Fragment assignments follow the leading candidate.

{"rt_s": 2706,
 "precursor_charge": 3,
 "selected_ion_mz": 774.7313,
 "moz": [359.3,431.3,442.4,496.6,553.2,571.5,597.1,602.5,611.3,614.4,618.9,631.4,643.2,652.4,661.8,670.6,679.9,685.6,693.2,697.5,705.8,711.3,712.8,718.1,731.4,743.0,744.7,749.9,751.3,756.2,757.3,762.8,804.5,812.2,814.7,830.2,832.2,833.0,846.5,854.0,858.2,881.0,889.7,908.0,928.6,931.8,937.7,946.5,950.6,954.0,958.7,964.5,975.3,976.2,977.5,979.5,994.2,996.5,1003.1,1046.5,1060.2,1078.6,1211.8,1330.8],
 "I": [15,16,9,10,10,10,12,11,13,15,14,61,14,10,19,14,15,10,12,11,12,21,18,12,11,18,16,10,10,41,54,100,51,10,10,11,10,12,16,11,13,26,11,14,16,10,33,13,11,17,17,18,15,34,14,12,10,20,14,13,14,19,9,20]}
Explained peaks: 431.3 (y4), 614.4 (y6-NH3), 631.4 (y6), 679.9 (b13++), 804.5 (y15++), 846.5 (b16++), 854.0 (y16++), 937.7 (b18-H2O++), 946.5 (b18++ or y9-H2O), 954.0 (y18++), 964.5 (y9), 994.2 (b19-H2O++), 1003.1 (b19++), 1046.5 (y20++), 1060.2 (b20++)
Proposed sequence: DDANSLVTDGKLEGYLSIINGK [confident, 99%]
Modified residues: none; Theoretical neutral mass: 2321.1751 Da; Mass error: -1.3 ppm; Intensity explained: 28%; Cleavages seen: 9 of 21; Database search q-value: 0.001

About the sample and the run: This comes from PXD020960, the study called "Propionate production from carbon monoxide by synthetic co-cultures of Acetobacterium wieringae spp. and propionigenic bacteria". The study covers Acetobacterium wieringae and Anaerotignum neopropionicum DSM 3847. Recorded for this sample: strain: Acetobacterium wieringae strain JM + Anaerotignum neopropionicum DSM 3847; material: cell pellet; treatment: carbon monoxide with 20 mM acetate; medium: basal medium with 1 mM formate, 0.1 g/L yeast extract, 20 mM acetate, CO/N2/CO2 (50:30:20) headspace; time: day 15; extract: SDS lysate, in-gel trypsin digest; fraction: gel slice 2. Digestion enzyme: trypsin. The spectra come from LTQ Orbitrap, and fragmentation was by CID. Fragments were measured at unit resolution, so match them within 0.5 m/z.